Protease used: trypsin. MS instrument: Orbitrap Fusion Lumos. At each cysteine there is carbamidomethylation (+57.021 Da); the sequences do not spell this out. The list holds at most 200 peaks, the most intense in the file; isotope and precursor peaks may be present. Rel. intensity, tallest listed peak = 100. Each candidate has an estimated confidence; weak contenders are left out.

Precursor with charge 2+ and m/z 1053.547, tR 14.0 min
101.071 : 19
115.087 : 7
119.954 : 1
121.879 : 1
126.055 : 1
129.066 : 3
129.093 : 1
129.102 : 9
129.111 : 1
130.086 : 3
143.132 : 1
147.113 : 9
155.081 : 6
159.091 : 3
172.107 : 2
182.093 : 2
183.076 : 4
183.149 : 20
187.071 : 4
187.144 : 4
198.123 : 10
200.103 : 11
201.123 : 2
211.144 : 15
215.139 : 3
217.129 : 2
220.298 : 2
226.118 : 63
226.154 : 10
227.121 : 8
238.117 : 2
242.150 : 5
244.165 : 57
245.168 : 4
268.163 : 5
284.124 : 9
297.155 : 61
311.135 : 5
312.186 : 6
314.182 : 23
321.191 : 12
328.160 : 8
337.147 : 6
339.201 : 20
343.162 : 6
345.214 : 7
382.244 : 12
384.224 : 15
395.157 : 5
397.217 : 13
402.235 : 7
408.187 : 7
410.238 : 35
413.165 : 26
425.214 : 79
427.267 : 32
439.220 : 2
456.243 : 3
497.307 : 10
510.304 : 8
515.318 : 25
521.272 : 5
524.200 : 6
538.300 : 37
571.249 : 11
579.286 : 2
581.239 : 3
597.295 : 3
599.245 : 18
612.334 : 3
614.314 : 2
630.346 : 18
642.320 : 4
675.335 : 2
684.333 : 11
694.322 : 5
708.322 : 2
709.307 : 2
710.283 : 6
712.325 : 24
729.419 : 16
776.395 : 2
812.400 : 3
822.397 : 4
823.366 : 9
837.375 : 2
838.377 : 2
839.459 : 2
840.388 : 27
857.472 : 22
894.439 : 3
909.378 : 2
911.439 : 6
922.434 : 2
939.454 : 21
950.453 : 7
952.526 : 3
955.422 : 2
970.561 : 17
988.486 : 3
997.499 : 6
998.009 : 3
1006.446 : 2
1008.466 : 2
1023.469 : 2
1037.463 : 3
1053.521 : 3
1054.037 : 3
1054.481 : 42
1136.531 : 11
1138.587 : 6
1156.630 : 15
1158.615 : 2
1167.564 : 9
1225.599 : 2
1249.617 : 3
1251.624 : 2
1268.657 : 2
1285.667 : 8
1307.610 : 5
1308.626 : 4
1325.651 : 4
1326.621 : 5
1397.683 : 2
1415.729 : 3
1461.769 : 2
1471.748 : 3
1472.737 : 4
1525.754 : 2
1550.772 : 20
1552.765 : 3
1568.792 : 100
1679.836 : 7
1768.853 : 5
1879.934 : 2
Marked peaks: 147.113 = y1 | 244.165 = y2 | 345.214 = y3 | 402.235 = y4 | 515.318 = y5 | 630.346 = y6 | 729.419 = y7 | 857.472 = y8 | 970.561 = y9 | 1156.630 = y10 | 1285.667 = y11 | 1471.748 = y13 | 1568.792 = y14 | 211.144 = b2 | 339.201 = b3 | 410.238 = b4 | 538.300 = b5 | 950.453 = b9 | 1136.531 = b10 | 1249.617 = b11 | 129.102 = y1-H2O | 130.086 = y1-NH3 | 226.154 = y2-H2O | 384.224 = y4-H2O | 497.307 = y5-H2O | 612.334 = y6-H2O | 839.459 = y8-H2O | 1268.657 = y11-NH3 | 1397.683 = y12-NH3 | 1550.772 = y14-H2O | 776.395 = y14-NH3++ | 1679.836 = y15-NH3 | 988.486 = y18-NH3++ | 321.191 = b3-H2O | 521.272 = b5-NH3 | 675.335 = b7-NH3 | 183.149 = a2 | 382.244 = a4 | 510.304 = a5 | 155.081 = internal PG | 172.107 = internal QA-CO | 187.071 = internal GE | 198.123 = internal PQ-CO | 200.103 = internal QA | 226.118 = internal PQ | 242.150 = internal LQ | 284.124 = internal PGE | 297.155 = internal PQA | 328.160 = internal QAQ | 343.162 = internal QVD | 413.165 = internal PGEE | 425.214 = internal PQAQ | 456.243 = internal LQVD | 579.286 = internal PQAQPG | 599.245 = internal PGEEW | 712.325 = internal PGEEWL | 101.071 = imm(Q) | 159.091 = imm(W) | 227.121 = internal PQ iso1 | 245.168 = y2 iso1
Potential peptides: {"IPQAQPGEEWLQVDLGTPK": "firm, 99%"}
PTMs: none
Molecular formula: C95H148N24O30
Intensity explained: 70%
Cleavages seen: 16 of 18
Neutral mass: 2105.079 Da
Stretches of unproven order: I1-P2, G7-E8